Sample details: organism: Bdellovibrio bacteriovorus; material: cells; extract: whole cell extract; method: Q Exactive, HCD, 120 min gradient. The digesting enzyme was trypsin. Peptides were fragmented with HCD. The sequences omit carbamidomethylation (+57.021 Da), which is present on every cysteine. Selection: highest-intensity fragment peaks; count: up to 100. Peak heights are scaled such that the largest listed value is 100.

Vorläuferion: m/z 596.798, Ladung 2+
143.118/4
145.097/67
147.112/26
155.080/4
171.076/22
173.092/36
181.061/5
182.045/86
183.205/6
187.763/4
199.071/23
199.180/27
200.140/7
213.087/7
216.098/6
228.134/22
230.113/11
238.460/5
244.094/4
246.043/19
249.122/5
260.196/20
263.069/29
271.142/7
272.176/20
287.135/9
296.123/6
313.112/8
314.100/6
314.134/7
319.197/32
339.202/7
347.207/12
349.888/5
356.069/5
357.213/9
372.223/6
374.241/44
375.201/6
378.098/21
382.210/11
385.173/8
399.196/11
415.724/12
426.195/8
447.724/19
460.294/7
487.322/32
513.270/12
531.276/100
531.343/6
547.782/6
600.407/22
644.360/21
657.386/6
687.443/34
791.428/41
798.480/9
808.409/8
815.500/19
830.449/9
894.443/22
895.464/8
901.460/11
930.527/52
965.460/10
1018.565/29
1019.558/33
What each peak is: y1+ at 147.112, y2+ at 260.196, y3+ at 374.241, y4+ at 487.322, y5+ at 600.407, y6+ at 687.443, y7+ at 815.500, y8+ at 930.527, b2+ at 263.069, b3+ at 378.098, y3-NH3+ at 357.213, y7-NH3+ at 798.480, b2-CH4SO+ at 199.071, b3-CH4SO+ at 314.100
Call: DM[+15.9949]DQSLINLK
Confidence in the match: secure, 99%
Could also be: none
Modifications: oxidation on M2 | Monoisotopic mass: 1191.5805 Da | Intensity explained: 28% | Cleavages seen: 8 of 9 | From protein: Polyketide cyclase (B9G79_01320, A0A1Z3N4I7) | Position in protein: 166-175
Another precursor seems to contribute: TAGGLFIPDTAK (2+), giving b2+ at 173.092, b3+ at 230.113, b4+ at 287.135, y3+ at 319.197, y5+ at 531.276, y6+ at 644.360, y7+ at 791.428